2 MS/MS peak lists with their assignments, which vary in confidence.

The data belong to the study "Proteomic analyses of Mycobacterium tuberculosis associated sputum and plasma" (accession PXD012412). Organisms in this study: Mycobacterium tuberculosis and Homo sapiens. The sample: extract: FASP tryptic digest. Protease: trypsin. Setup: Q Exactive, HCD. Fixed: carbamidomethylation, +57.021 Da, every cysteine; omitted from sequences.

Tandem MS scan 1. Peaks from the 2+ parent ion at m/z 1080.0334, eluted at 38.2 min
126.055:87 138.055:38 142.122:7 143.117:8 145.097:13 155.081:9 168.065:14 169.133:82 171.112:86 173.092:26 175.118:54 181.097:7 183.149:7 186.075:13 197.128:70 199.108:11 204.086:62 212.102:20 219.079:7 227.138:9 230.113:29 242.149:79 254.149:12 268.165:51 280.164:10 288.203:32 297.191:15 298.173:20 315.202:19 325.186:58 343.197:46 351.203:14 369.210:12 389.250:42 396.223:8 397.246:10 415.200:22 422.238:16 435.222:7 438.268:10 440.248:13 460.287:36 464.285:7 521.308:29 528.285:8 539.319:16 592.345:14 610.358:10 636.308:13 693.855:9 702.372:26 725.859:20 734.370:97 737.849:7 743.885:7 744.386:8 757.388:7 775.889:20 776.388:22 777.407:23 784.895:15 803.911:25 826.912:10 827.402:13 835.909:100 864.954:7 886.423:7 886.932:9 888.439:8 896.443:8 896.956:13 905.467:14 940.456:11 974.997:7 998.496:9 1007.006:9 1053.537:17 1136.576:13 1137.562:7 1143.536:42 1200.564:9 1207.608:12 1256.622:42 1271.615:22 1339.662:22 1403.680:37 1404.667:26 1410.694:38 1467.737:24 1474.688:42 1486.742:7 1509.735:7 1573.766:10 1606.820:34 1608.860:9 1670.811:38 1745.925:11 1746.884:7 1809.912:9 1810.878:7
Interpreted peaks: none
Possible peptides: no confident match

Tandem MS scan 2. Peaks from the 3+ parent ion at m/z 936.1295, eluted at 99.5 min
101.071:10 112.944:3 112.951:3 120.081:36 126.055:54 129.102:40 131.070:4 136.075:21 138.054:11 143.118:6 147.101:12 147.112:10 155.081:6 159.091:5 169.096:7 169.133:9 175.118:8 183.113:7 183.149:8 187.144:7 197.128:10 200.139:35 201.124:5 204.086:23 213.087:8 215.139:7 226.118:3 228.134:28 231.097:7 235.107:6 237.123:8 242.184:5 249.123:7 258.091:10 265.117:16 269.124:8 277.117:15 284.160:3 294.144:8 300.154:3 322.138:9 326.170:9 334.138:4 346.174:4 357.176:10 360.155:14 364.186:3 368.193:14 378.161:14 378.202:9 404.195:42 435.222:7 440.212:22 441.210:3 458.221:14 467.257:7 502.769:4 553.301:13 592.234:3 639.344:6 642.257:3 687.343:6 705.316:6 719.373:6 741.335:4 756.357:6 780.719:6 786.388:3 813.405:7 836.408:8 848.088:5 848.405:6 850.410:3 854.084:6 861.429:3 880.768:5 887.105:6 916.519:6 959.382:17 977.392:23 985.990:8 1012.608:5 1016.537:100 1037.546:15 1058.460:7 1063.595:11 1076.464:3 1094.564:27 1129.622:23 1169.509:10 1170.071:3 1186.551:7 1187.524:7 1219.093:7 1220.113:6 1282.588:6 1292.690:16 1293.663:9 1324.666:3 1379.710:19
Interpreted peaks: none
Possible peptides: no peptide assigned